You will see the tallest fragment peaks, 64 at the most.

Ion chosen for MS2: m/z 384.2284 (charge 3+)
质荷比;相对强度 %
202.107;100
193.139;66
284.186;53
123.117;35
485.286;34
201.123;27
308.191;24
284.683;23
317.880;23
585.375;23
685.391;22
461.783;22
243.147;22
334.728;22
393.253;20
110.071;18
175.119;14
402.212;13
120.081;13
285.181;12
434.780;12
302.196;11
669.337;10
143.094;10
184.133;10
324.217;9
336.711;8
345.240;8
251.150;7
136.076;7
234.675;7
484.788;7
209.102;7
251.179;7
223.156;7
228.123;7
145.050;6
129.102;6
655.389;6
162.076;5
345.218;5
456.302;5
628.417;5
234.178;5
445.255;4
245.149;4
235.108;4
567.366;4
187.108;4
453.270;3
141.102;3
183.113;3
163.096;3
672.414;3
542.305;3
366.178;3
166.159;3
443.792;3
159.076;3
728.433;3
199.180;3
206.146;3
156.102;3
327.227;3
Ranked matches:
1. DIHLLVERR (firm)
Modifications: none
Elemental formula: C50H87N17O14
Precursor mass error: +1.3 ppm
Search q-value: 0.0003
Protein match: Autotaxin (ENPP2, Q13822)
Location: 443-451
Order not fixed by the main ion series: D1-I2, L5-R8
Identified fragments:
* 201.123 = a2
* 308.191 = y7+++
* 461.783 = y7++
* 393.253 = y6++
* 110.071 = Imm-H
* 175.119 = y1
* 336.711 = y5++
* 655.389 = y5-NH3
* 453.270 = y7-NH3++
* 672.414 = y5
* 542.305 = y4-NH3
* 366.178 = b3

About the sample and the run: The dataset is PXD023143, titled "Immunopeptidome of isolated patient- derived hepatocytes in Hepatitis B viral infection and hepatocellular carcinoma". The specimen is from Homo sapiens. Sample details: extract: HLA-I bound peptides (immunoprecipitation). There was no protease digestion in this experiment. Spectra from Orbitrap Fusion Lumos, fragmentation method HCD.